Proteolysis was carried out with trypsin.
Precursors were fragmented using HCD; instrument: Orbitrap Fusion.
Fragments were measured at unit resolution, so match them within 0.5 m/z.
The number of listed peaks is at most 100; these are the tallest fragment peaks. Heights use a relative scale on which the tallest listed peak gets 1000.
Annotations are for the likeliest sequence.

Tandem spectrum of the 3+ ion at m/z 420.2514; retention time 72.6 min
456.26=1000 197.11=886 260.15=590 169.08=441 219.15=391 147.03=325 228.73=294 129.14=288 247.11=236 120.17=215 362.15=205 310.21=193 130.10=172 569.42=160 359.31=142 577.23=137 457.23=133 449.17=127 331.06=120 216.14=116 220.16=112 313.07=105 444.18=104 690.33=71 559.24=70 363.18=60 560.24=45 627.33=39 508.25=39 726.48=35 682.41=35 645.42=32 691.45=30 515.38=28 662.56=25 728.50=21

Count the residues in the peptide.
It contains 11 residues.

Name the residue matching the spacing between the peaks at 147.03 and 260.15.
Delta = 113.12; match: leucine or isoleucine (L/I) (residue mass 113.08).

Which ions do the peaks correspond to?
y1-H2O: 129.14
y1: 147.03
a2: 219.15
y4(2+): 228.73
b2: 247.11
y2: 260.15
y3: 359.31
b3: 362.15
b3 isotope: 363.18
b4: 449.17
y4: 456.26
y4 isotope: 457.23
b5-H2O: 559.24
y5: 569.42
b5: 577.23
y6: 682.41
b6: 690.33
b6 isotope: 691.45

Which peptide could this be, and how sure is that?
FVDSQLLPVIK (confidence 0.99)

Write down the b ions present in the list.
b2, b3, b4, b5 and b6.